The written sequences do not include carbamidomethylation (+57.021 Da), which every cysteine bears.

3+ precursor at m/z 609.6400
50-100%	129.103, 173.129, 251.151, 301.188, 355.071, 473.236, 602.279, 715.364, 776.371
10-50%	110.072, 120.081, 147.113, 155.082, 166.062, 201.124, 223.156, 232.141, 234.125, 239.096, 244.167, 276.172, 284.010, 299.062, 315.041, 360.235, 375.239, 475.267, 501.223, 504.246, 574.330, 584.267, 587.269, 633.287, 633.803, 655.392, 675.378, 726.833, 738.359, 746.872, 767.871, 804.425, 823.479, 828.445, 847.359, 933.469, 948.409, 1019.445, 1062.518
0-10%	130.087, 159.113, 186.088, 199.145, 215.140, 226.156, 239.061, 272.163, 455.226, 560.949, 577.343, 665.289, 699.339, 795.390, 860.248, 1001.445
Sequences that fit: {"FKVGEGFEEETVDGRK": "high"}
Calculated mass: 1825.8846 Da; Bond coverage: 11 of 15; Neutral mass: 1825.898 Da
Ions assigned: immonium F 120.081, y1-H2O 129.103, y1-NH3 130.087, y1 147.113, b2 276.172, y3 360.235, b3 375.239, y4 475.267, y5 574.330, y11++ 633.803, y6 675.378, y13++ 726.833, y14++ 776.371, y7 804.425, y8 933.469, y9 1062.518

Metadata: Taxon: Homo sapiens. Fragmentation method: HCD.